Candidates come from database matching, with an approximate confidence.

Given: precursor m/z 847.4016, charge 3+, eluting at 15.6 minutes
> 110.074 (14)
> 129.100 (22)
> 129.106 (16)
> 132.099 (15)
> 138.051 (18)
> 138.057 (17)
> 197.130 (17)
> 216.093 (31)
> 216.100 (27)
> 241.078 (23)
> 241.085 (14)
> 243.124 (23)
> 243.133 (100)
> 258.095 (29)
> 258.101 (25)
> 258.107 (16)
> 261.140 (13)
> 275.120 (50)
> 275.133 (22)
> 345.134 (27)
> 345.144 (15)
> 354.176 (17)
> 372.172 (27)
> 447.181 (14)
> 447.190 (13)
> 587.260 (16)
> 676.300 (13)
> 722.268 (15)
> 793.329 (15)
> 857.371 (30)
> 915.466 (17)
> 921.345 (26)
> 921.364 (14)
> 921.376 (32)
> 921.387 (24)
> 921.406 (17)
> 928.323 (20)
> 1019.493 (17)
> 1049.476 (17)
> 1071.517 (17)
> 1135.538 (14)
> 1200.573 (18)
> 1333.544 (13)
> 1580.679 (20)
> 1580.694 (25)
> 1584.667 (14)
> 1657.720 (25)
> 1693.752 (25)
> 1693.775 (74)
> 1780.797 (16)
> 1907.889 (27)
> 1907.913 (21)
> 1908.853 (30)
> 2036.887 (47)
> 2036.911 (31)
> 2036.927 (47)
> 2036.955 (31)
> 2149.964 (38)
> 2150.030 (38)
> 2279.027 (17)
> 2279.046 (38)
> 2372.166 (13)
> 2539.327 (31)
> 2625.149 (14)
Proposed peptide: HHGDQM[Oxidation]AQKSQSTQISQELEEL - 0.99
Mods: oxidation on M6
Elemental formula: C103H166N32O41S
Theoretical neutral mass: 2539.1609 Da
Bonds covered: 14 of 21
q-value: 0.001
Source protein: Low affinity immunoglobulin epsilon Fc receptor (FCER2, P06734)
Residues: 74-95
Species: Homo sapiens
Observed mass: 2539.183 Da
Residues the ladder does not order: G3-D4, Q5-M6, S10-S12, T13-Q14, L19-E20
Fragment matches: 132.099 [y1], 261.140 [y2], 275.120 [b2], 447.181 [b4], 722.268 [b6], 793.329 [b7], 921.364 [b8], 1049.476 [b9], 676.300 [b12++], 1580.694 [b14], 1693.775 [b15], 1780.797 [b16], 1908.853 [b17], 1019.493 [b18++], 243.133 [y2-H2O], 372.172 [y3-H2O], 1071.517 [y9-NH3], 857.371 [b8-CH4SO], 1333.544 [b12-H2O], 345.144 [int. SQE], 110.074 [immonium H]

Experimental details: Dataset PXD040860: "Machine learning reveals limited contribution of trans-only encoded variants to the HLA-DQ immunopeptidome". Organism of origin: Homo sapiens. HLA-DQ-bound peptides were purified with an HLA-DQ-specific antibody from 16 HLA-homozygous B lymphoblastoid cell lines covering 14 frequent HLA-DQ molecules. The data were used to train and evaluate a peptide presentation predictor and to test whether trans-only HLA-DQ alpha/beta variants contribute to the HLA-DQ immunopeptidome. Each cell line's eluate was fractionated by reversed-phase HPLC, and each fraction was run separately. Recorded for this sample: run type: fraction series; strain: IHW09060; material: HLA-homozygous B lymphoblastoid cells; medium: RPMI with 15% fetal bovine serum and sodium pyruvate; extract: HLA-DQ-bound peptides (SPVL3 antibody affinity eluate); fraction: RP-HPLC fraction 22. The analysis was done without digesting the sample with a protease. Spectra were acquired on TripleTOF 5600.